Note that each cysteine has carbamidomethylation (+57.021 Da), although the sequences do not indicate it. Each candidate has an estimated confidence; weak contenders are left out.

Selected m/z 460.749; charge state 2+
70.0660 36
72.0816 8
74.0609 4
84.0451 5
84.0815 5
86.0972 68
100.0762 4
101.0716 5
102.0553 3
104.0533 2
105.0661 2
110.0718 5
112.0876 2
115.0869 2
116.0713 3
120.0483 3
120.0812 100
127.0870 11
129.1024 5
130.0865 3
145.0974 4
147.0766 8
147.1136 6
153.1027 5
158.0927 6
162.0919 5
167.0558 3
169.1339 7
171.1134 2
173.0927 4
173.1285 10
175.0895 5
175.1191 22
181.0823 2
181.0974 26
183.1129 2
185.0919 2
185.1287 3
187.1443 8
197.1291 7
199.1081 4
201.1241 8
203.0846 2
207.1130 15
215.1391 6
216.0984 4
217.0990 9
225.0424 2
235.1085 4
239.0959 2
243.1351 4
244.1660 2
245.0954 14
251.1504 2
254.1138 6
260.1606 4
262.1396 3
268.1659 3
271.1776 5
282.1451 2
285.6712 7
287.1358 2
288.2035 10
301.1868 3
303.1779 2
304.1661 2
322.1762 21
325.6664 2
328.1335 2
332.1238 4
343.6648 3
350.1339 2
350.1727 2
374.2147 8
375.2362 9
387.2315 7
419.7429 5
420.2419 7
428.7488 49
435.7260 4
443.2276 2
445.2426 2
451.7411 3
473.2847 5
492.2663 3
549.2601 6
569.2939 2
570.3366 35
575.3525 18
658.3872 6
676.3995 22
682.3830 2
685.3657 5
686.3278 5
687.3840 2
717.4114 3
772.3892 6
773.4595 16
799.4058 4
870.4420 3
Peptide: M[Oxidation]PTISSIR
Chance of being right: 99%
Modified residues: oxidation on M1
Monoisotopic mass: 919.4797 Da
Intensity explained: 43%
Bonds covered: 6 of 7
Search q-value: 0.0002
Precursor neutral mass: 919.483 Da
Fragment ions: 175.1191 [y1], 288.2035 [y2], 375.2362 [y3], 575.3525 [y5], 676.3995 [y6], 773.4595 [y7], 387.2315 [y7++], 245.0954 [b2], 158.0927 [y1-NH3], 271.1776 [y2-NH3], 445.2426 [y4-NH3], 658.3872 [y6-H2O], 181.0974 [b2-CH4SO], 282.1451 [b3-CH4SO], 328.1335 [b3-H2O], 569.2939 [b6-CH4SO], 682.3830 [b7-CH4SO], 120.0483 [a1], 217.0990 [a2], 428.7488 [parent-CH4SO++], 451.7411 [parent-H2O++], 70.0660 [imm. P], 74.0609 [imm. T], 86.0972 [imm. L/I], 104.0533 [imm. M], 112.0876 [imm. R-NH3]

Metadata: Enzymatic digestion was performed using trypsin. Method used for fragmentation: HCD.